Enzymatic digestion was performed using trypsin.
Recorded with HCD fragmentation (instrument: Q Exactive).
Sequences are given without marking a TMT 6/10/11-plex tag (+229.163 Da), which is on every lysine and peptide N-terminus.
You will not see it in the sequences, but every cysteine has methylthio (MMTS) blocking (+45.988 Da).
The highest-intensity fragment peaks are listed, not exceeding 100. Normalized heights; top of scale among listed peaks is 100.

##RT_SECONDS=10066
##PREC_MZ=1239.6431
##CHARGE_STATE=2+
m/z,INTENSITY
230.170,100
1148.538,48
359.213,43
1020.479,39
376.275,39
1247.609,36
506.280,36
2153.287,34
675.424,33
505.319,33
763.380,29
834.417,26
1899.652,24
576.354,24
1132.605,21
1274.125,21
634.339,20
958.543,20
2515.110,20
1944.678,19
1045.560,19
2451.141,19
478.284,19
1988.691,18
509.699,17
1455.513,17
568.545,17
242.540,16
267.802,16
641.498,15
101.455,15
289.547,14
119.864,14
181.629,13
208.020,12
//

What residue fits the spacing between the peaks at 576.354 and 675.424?
Peak-to-peak difference 99.070; matches valine (V), residue mass 99.068.

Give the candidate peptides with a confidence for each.
1. EFQEAGEQVVSSPADVAEK, probability 0.99

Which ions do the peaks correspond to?
230.170	tag ion
359.213	b1
376.275	y1
478.284	a2
505.319	y2
506.280	b2
576.354	y3
634.339	b3
675.424	y4
763.380	b4
834.417	b5
958.543	y7
1020.479	b7
1045.560	y8
1132.605	y9
1148.538	b8
1247.609	b9

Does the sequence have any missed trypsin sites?
No site was missed.

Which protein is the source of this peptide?
3-hydroxyisobutyrate dehydrogenase, mitochondrial (HIBADH, A0A5F9D3W0), residues 77 to 95.

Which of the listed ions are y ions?
y1, y2, y3, y4, y7, y8 and y9.

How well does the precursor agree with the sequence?
Calc. m/z 1239.6418, error +1.0 ppm.